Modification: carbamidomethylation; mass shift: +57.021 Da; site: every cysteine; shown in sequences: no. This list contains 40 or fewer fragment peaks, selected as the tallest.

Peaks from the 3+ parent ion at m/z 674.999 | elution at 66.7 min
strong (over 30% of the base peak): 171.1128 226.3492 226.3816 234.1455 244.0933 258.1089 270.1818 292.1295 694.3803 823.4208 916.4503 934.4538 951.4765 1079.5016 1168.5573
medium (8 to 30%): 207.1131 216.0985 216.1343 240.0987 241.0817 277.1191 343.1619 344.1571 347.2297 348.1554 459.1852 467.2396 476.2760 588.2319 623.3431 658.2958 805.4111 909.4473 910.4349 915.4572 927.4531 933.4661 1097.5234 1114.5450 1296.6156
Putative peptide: unassigned

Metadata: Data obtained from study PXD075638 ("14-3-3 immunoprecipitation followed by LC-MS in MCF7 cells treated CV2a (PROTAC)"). The analysed material came from Homo sapiens. Recorded for this sample: strain: MCF7; material: cells; extract: pan-14-3-3 immunoprecipitation. The enzyme used for digestion was trypsin. The peptide ions were fragmented by HCD; the mass spectrometer was Orbitrap Exploris 480.